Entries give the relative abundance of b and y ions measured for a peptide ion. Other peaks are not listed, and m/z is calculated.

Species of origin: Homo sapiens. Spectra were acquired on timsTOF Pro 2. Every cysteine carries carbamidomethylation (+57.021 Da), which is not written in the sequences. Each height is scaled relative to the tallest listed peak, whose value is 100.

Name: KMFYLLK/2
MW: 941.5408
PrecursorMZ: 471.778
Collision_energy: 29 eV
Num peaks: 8
260.20 100 y2
373.28 38 y3
536.34 66 y4
570.27 32 b4
683.36 15 b5
683.41 63 y5
796.44 18 b6
814.45 75 y6

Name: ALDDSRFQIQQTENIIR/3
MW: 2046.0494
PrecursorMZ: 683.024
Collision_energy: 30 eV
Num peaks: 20
288.20 33 y2
401.29 12 y3
437.24 47 y7^2
467.22 70 b8^2
515.33 51 y4
587.80 67 b10^2
644.37 28 y5
651.83 13 b11^2
658.32 12 b6
702.35 69 b12^2
745.42 38 y6
773.43 17 y12^2
816.94 14 y13^2
873.48 24 y7
874.46 49 y14^2
880.43 30 b15^2
931.97 57 y15^2
933.44 100 b8
1001.54 42 y8
1174.59 14 b10

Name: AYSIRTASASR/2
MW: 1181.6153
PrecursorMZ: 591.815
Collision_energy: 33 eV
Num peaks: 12
235.11 100 b2
322.14 35 b3
333.19 35 y3
435.22 43 b4
491.26 44 y5
591.32 16 b5
592.30 93 y6
692.37 47 b6
763.41 68 b7
850.44 32 b8
921.48 19 b9
1008.51 87 b10

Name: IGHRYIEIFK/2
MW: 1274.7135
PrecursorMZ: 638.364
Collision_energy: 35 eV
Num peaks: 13
294.18 42 y2
407.27 67 y3
464.27 71 b4
536.31 16 y4
627.34 10 b5
649.39 28 y5
740.42 49 b6
869.46 100 b7
968.56 59 y7
982.55 97 b8
1105.62 32 y8
1129.62 50 b9
1162.64 32 y9

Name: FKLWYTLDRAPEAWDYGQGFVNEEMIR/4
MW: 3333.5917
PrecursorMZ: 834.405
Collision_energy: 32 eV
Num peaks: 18
389.25 30 b3
419.24 41 y3
548.29 47 y4
611.80 33 y10^2
677.33 100 y5
738.40 31 b5
791.37 16 y6
796.42 31 b13^2
890.44 91 y7
946.97 81 b15^2
1028.50 37 b16^2
1037.51 36 y8
1057.01 61 b17^2
1094.53 44 y9
1149.55 77 b19^2
1222.59 33 y10
1223.09 40 b20^2
1272.62 31 b21^2

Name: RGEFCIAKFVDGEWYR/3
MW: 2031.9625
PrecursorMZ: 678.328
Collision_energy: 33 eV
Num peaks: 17
325.64 99 b5^2
490.24 84 b4
524.26 58 y3
555.28 55 b9^2
600.30 51 y9^2
604.82 36 b10^2
650.27 26 b5
662.33 36 b11^2
710.33 30 y5
763.36 54 b6
825.35 76 y6
834.39 100 b7
924.42 38 y7
962.49 81 b8
1071.49 50 y8
1199.58 14 y9
1383.71 39 y11

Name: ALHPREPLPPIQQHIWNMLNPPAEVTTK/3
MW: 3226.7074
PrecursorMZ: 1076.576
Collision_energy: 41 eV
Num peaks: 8
322.19 84 b3
745.41 100 y7
807.95 20 b14^2
842.46 20 y8
914.52 58 b8
957.53 96 b16^2
1069.59 44 y10
1136.61 52 b19^2